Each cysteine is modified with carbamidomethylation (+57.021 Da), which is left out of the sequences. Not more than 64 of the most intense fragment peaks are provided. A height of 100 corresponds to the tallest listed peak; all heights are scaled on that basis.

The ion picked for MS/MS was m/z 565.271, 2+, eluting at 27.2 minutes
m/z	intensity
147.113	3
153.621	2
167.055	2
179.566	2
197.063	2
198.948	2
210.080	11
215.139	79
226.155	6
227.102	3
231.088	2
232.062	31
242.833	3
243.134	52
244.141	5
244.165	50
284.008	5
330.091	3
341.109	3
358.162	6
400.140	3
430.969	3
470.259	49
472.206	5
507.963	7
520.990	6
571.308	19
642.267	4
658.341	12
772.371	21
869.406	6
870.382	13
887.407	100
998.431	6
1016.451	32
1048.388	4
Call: LEDNSTPEPK, 99%
Modifications: none | Molecular formula: C47H76N12O20 | Explained intensity: 83% | Bonds covered: 8 of 9 | Protein: Vasculin-like protein 1 (GPBP1L1, Q9HC44) | Protein positions: 349-358 | Observed mass: 1128.527 Da | Order taken from the database: P7-E8
Peak assignments: 887.407 (y8), 215.139 (a2), 243.134 (b2), 244.165 (y2), 470.259 (y4), 1016.451 (y9), 772.371 (y7), 571.308 (y5), 870.382 (y8-NH3), 658.341 (y6), 998.431 (y9-H2O), 358.162 (b3), 226.155 (y2-H2O), 869.406 (y8-H2O), 472.206 (b4), 642.267 (b6-H2O), 227.102 (internal PE), 147.113 (y1)

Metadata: Sample organism: Homo sapiens. Fragmentation used: HCD.